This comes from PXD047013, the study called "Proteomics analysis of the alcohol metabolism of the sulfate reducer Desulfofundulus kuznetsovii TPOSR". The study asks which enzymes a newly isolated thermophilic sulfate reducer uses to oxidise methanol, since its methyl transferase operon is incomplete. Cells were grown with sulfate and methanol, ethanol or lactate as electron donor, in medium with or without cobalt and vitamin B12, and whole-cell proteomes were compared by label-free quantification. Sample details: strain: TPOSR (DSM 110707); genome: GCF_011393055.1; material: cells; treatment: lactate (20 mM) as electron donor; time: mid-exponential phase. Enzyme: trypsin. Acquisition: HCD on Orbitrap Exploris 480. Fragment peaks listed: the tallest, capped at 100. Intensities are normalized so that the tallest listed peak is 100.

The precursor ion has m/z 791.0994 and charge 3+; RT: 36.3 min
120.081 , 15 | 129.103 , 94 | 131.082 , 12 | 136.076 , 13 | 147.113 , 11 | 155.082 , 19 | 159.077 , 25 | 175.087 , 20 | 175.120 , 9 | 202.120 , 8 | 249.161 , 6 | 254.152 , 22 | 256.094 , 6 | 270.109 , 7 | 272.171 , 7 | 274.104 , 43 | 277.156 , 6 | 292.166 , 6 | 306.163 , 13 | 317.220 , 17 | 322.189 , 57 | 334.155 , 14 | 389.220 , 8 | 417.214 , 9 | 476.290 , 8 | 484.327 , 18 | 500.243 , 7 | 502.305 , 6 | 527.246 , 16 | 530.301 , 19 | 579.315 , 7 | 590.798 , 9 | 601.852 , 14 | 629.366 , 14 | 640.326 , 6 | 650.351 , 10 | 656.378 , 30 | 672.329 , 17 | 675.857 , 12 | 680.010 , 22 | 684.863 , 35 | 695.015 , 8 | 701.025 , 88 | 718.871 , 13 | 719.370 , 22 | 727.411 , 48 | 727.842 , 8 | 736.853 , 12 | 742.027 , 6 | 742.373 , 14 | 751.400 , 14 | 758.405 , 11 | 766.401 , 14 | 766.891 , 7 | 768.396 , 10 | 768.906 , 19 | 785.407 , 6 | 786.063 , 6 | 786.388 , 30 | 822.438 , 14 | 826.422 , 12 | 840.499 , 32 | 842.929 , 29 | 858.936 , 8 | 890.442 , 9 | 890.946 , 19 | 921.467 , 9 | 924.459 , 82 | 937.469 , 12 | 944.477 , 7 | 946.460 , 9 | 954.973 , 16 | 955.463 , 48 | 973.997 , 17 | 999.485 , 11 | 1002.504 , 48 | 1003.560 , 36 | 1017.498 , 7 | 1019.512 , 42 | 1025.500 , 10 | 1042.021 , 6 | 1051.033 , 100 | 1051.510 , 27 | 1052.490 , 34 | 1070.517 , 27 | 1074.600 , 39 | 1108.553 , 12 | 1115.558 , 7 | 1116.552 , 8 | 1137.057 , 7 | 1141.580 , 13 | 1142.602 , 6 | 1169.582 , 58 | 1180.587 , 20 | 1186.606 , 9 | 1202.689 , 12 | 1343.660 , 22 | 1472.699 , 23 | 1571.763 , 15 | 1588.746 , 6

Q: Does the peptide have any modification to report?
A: No, none to report.

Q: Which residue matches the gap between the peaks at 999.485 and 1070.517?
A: The observed gap, 71.032, agrees with the residue mass of alanine (A), 71.037.

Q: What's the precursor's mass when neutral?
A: 2370.276 Da, calculated as (m/z − 1.00728) × 3.

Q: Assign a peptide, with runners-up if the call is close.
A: DEIRIDQEAVKAYIAGDIVPR - 99%

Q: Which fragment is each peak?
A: 136.076: imm Y, 175.120: y1, 272.171: y2, 476.290: int KAYI, 484.327: y4, 500.243: b8 2+, 527.246: b9-NH3 2+, 601.852: y11 2+, 656.378: y6, 675.857: b12-H2O 2+, 684.863: b12 2+, 727.411: y7, 742.373: b6, 766.401: b13 2+, 840.499: y8, 944.477: b17 2+, 999.485: b8, 1003.560: y9, 1070.517: b9, 1074.600: y10, 1169.582: b10, 1202.689: y11

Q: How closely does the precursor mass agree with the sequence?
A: From the calculated m/z, 791.0921, an error of +9.3 ppm follows.

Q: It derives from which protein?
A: Dissimilatory sulfite reductase alpha subunit (SAMN02745219_00872, A0A1M6D9M2, Desulfofundulus thermosubterraneus), residues 276 to 296 (not unique: other genes encoding it, 1).

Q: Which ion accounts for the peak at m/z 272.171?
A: The peak at m/z 272.171 belongs to y2, i.e. the last 2 residues (PR), charge 1+.